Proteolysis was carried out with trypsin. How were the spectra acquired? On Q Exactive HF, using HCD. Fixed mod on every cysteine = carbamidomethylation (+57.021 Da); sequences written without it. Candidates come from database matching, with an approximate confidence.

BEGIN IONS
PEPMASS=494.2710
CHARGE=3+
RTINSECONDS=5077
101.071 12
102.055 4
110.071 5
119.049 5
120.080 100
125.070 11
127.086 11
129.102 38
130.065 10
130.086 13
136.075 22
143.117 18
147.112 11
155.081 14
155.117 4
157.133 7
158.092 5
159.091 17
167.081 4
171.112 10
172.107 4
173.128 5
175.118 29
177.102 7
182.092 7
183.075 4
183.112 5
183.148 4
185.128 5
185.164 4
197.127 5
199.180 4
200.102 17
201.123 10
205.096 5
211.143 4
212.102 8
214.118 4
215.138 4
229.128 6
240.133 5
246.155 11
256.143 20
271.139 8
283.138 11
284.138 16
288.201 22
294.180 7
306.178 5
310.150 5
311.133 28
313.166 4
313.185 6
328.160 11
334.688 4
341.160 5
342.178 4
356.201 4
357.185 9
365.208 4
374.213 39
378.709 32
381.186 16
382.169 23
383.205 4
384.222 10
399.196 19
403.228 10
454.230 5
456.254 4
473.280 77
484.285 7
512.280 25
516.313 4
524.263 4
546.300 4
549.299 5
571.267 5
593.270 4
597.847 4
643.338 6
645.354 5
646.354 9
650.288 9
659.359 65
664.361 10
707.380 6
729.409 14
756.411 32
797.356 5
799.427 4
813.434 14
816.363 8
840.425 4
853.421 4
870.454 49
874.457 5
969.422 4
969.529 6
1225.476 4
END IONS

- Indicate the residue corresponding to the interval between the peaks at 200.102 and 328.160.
  Subtraction gives 128.058, which matches the residue mass of glutamine (Q) (128.059).

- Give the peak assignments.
  175.12 is y1, 246.16 is y2, 374.21 is y3, 473.28 is y4, 659.36 is y5, 756.41 is y6, 378.71 is y6++, 813.43 is y7, 870.45 is y8, 969.53 is y9, 200.10 is b2, 328.16 is b3, 399.20 is b4, 512.28 is b5, 158.09 is y1-NH3, 229.13 is y2-NH3, 356.20 is y3-H2O, 357.19 is y3-NH3, 456.25 is y4-NH3, 853.42 is y8-NH3, 182.09 is b2-H2O, 183.08 is b2-NH3, 310.15 is b3-H2O, 311.13 is b3-NH3, 381.19 is b4-H2O, 382.17 is b4-NH3, 707.38 is b8-H2O, 101.07 is a1, 172.11 is a2, 484.29 is a5, 127.09 is internal GP-CO, 155.08 is internal GP, 157.13 is internal AL-CO, 185.13 is internal AL, 212.10 is internal GGP, 214.12 is internal VGG, 256.14 is internal PW-CO, 271.14 is internal AQA, 284.14 is internal PW, 313.19 is internal QAL, 341.16 is internal GPW, 383.21 is internal PWV, 384.22 is internal AQAL, 159.09 is immonium W

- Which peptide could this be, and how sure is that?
  QAQALVGGPWVQAR (prob. 0.99)

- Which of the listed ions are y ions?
  y1, y2, y3, y4, y5, y6, y7, y8 and y9.

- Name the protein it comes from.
  Chloroplastic import inner membrane translocase subunit HP30-1 (HP30-1, Q9SCK3, Arabidopsis thaliana), residues 99 to 112 (shared; other genes: 1).

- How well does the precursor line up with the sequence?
  Using the theoretical m/z of 494.2722, one obtains an error of -2.3 ppm.